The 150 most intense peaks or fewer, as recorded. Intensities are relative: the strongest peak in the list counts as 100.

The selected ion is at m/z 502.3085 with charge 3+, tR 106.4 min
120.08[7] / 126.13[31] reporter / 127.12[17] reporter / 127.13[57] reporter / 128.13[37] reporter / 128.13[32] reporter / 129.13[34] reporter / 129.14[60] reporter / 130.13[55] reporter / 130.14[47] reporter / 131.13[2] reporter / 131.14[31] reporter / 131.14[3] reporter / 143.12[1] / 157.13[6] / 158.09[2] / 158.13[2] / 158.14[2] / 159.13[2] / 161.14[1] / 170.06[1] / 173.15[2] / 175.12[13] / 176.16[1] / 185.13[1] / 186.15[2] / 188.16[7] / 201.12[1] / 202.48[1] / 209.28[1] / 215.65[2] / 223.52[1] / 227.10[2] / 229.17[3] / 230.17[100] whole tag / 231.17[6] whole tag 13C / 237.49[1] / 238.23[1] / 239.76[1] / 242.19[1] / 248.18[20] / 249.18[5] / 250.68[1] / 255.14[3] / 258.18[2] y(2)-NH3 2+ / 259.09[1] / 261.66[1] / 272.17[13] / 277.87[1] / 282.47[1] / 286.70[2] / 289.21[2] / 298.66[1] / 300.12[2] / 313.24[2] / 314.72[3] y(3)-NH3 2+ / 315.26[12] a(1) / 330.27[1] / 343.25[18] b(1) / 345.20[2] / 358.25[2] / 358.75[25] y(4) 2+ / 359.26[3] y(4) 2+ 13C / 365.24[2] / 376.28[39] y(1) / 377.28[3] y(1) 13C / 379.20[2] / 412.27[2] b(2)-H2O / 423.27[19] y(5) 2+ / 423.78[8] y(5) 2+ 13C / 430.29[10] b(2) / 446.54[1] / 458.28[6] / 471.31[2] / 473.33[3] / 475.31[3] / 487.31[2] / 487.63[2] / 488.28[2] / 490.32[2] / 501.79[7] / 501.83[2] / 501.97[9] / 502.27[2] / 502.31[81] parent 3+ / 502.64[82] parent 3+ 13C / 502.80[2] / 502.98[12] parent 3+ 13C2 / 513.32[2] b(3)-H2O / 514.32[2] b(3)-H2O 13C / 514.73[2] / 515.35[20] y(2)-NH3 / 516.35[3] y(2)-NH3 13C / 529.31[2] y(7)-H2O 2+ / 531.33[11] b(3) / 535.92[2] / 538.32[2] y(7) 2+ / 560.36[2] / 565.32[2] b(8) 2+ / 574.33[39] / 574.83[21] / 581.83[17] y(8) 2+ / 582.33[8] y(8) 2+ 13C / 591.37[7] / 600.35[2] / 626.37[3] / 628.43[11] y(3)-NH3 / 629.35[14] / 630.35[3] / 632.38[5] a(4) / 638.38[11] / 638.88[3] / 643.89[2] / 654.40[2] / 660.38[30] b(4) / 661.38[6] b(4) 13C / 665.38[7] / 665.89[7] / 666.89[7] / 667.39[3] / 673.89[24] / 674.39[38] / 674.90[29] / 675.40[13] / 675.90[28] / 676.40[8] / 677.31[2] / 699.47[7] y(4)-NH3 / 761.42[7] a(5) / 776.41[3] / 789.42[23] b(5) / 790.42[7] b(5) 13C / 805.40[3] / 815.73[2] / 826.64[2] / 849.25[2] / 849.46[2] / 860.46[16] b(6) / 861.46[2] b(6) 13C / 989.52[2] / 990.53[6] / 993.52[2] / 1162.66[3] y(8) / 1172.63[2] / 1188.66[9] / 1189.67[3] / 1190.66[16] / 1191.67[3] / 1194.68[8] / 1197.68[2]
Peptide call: [TMT6plex]-ISTEEAIRK[TMT6plex] - very high, 99%
Chemical formula: C60[13C]8H119N15[15N]2O20
Calculated mass: 1503.9026 Da
Mass error: +0.7 ppm
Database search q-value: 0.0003
From protein: Desmoplakin (DSP, P15924)
Location: 2745-2753
Precursor neutral mass: 1503.904 Da

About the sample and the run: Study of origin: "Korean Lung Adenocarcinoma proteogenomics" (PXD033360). Sample organism: Homo sapiens. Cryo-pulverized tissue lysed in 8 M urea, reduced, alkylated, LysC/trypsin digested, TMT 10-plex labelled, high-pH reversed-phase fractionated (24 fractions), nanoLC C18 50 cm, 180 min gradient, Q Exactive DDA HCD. Recorded for this sample: material: lung tissue; clinical group: never-smoker lung adenocarcinoma without EGFR or ALK alteration; extract: tryptic peptides, high-pH reversed-phase fraction, global proteome; fraction: 21. Digested with trypsin. Instrument = Q Exactive; fragmentation = HCD.